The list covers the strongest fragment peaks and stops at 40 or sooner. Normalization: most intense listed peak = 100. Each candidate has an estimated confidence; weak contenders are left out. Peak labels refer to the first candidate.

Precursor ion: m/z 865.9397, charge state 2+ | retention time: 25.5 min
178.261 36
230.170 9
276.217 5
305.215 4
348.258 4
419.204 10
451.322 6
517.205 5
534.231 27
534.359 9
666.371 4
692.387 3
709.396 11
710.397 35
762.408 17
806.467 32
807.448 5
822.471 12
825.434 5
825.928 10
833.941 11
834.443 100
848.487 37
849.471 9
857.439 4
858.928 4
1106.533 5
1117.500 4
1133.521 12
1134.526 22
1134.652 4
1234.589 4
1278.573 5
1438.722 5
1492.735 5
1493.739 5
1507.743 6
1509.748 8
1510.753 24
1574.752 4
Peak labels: 305.215 (whole tag), 419.204 (b3), 451.322 (y1), 517.205 (b4-17), 534.231 (b4), 534.359 (y2-64), 833.941 (precursor-64^2+), 1133.521 (b10)
Suggested sequence: RFDDAVVQSDM[Oxidation]K[TMTpro]
Match probability: 0.80

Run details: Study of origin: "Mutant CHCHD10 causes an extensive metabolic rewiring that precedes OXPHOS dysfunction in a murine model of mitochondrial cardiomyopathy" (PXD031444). The sample derives from Mus musculus. Sample conditions: material: heart. Digestion protease: trypsin. The instrument in this experiment was Orbitrap Fusion Lumos; ions were fragmented by HCD.